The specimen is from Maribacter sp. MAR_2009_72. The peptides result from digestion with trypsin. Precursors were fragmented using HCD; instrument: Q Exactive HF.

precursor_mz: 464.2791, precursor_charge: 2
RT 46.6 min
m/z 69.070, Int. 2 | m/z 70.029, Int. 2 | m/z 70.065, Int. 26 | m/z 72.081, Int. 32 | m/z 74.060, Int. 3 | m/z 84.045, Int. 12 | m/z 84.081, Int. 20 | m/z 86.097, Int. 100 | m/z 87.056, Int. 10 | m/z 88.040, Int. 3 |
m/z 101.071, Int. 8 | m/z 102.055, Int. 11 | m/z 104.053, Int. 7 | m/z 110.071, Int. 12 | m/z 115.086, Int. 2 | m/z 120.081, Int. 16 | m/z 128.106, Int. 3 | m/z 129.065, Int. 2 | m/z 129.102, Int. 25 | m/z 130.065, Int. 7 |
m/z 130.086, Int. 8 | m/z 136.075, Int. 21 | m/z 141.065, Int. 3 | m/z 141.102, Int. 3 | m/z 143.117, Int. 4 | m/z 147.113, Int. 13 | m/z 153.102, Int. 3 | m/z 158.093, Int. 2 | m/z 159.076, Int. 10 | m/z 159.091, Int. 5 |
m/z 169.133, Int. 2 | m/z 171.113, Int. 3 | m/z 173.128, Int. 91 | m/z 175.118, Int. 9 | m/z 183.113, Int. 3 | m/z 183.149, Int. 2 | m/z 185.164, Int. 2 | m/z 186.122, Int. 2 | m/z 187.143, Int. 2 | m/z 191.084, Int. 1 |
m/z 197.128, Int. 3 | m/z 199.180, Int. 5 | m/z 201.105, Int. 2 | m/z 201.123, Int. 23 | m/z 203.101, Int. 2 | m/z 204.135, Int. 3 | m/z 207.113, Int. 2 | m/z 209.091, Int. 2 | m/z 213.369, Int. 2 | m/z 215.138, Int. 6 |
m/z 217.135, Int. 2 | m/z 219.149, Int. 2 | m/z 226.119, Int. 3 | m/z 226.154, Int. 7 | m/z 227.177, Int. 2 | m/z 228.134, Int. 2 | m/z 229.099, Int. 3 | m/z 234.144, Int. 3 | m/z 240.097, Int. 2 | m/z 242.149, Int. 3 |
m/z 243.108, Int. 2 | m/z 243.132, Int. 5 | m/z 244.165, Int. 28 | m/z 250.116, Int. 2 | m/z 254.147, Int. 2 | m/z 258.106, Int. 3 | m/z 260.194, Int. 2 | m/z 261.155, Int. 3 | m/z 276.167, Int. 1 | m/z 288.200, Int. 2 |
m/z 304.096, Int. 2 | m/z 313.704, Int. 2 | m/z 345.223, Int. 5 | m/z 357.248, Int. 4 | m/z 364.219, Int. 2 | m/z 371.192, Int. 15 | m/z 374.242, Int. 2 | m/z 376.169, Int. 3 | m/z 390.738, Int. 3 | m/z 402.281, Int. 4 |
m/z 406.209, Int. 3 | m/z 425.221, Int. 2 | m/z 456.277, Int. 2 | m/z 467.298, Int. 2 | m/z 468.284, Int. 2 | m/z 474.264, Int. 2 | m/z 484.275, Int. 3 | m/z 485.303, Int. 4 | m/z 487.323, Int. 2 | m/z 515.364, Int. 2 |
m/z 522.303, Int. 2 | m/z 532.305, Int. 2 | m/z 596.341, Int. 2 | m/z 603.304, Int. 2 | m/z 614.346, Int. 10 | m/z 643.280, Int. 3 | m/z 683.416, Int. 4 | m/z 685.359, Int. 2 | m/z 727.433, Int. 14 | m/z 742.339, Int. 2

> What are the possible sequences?
SLLEQLPK (0.99)

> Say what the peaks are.
immonium P at 70.065, immonium E-H2O at 84.045, immonium K-NH3 at 84.081, immonium L/I at 86.097, immonium Q at 101.071, immonium E at 102.055, y1-H2O at 129.102, y1-NH3 at 130.086, y1 at 147.113, a2 at 173.128, b2-H2O at 183.113, internal-LL-CO at 199.180, b2 at 201.123, internal-LE-CO at 215.138, y2-H2O at 226.154, internal-LL at 227.177, internal-EQ-H2O at 240.097, internal-QL at 242.149, internal-LE at 243.132, y2 at 244.165, internal-EQ at 258.106, y3 at 357.248, y6++ at 364.219, internal-LEQ at 371.192, y4-H2O at 467.298, y4-NH3 at 468.284, internal-LLEQ at 484.275, y4 at 485.303, y5-H2O at 596.341, y5 at 614.346, y6 at 727.433

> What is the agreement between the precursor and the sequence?
Referenced to the computed m/z of 464.2791, the error is 0.0 ppm.

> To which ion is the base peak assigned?
Assignment for m/z 86.097: immonium L/I, i.e. the immonium ion of leucine or isoleucine.

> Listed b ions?
b2.